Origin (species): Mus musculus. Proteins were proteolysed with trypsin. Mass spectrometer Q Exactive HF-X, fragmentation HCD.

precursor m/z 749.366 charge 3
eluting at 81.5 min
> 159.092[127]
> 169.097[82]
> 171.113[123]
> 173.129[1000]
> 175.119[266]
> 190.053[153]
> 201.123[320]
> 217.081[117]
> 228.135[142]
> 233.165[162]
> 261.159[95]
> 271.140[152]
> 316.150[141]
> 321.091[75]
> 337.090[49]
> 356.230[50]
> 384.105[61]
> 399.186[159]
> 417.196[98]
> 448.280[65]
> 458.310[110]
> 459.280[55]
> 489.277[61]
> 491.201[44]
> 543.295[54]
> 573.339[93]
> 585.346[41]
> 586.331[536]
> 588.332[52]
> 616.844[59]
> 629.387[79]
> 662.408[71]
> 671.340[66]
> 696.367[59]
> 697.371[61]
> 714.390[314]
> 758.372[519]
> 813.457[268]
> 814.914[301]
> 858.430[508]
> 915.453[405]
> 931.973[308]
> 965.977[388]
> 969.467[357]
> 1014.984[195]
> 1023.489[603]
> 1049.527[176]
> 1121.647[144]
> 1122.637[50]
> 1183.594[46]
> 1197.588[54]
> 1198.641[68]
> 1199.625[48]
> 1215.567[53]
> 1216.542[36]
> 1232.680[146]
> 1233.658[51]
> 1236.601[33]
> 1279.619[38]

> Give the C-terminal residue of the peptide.
Arginine, R.

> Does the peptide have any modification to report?
No, nothing to report.

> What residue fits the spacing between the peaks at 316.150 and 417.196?
Subtraction gives 101.046, which matches the residue mass of threonine (T) (101.048).

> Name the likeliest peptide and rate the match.
SLDTNSLSSQFMAYIEQRR, probability 99%

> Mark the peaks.
| m/z | ion |
|---|---|
| 173.129 | a2 |
| 175.119 | y1 |
| 201.123 | b2 |
| 217.081 | internal DT |
| 316.150 | b3 |
| 399.186 | b4-H2O |
| 417.196 | b4 |
| 459.280 | y3 |
| 671.340 | y10^2 |
| 758.372 | y12^2 |
| 814.914 | y13^2 |
| 858.430 | y14^2 |
| 915.453 | y15^2 |
| 965.977 | y16^2 |
| 1014.984 | y17-NH3^2 |
| 1023.489 | y17^2 |
| 1049.527 | y8-NH3 |

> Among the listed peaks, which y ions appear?
y1, y3, y10, y12, y13, y14, y15, y16 and y17.

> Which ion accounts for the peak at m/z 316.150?
The peak at m/z 316.150 is assigned to b3, which represents the first 3 residues (SLD), charge 1+.